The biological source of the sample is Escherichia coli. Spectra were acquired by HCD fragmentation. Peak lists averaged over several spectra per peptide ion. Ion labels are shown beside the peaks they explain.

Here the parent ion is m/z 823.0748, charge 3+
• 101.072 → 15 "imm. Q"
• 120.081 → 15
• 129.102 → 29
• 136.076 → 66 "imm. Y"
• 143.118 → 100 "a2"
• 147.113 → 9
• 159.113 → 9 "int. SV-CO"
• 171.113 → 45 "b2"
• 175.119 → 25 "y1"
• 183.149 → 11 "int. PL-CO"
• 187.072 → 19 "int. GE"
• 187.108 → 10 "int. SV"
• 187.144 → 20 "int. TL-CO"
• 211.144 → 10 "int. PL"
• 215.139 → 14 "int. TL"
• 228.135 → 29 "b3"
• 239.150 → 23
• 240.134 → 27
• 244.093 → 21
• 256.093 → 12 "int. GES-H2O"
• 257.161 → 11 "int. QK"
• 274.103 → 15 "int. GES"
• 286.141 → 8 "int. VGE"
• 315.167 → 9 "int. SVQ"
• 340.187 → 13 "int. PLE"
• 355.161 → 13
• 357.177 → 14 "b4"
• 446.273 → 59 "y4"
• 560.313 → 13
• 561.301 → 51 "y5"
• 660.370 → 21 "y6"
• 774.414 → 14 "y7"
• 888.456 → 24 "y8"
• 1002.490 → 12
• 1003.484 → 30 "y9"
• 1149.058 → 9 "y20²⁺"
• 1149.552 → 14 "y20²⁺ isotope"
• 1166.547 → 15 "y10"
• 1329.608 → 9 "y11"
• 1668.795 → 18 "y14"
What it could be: {"AVGESVQKPLEYYDNNVN(+0.98)GTLR": "secure"}
PTMs: deamidation on N18
Monoisotopic mass: 2466.2027 Da
Explained intensity: 82%
From protein: UDP-glucose 4-epimerase (galE, P09147)
Location: 85-106
Stretches of unproven order: A1-V2, S5-K8, P9-E11, G19-L21